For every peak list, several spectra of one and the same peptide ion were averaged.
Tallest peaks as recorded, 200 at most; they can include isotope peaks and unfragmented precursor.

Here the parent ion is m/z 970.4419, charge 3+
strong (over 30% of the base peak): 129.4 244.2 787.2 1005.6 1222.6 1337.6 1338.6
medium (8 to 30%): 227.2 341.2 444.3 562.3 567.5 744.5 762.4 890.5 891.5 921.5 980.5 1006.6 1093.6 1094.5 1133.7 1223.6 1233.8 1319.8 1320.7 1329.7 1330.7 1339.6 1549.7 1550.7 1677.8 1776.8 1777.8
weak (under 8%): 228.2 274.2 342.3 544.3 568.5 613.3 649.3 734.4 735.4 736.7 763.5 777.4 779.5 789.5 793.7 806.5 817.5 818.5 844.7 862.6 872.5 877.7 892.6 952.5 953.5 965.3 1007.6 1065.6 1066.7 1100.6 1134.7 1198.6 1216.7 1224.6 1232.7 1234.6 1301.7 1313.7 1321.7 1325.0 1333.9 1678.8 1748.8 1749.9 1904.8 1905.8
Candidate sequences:
  DWDDREYIEDPDQVKPEGYDSIPK [0.99]
Mods: none; Formula: C128H185N31O47; Monoisotopic mass: 2908.3039 Da; Matched intensity: 67%; Bond coverage: 12 of 23; Residues the ladder does not order: D1-E6, P11-D12, P16-E17, G18-D20, S21-I22, P23-K24
Fragment matches: y2-NH3 227.2, y2 244.2, a2 274.2, y4 444.3, y10++ 567.5, y7-NH3 762.4, y7-NH3 iso1 763.5, y7 779.5, y14++ 787.2, a6 789.5, b6 817.5, b6 iso1 818.5, y15++ 844.7, y8-H2O 890.5, b7 980.5, y9 1005.6, y9 iso1 1006.6, a8 1065.6, b8 1093.6, y10 1133.7, y10 iso1 1134.7, b9 1222.6, b9 iso1 1223.6, y11 1232.7, b20++ 1233.8, b22++ 1333.9, b10 1337.6, b10 iso1 1338.6, b12 1549.7, b12 iso1 1550.7, b13 1677.8, b13 iso1 1678.8, b14 1776.8, b14 iso1 1777.8

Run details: Organism(s): Zea mays. The peptide ions were fragmented by HCD. Expect fragment mass errors of up to 0.5 m/z.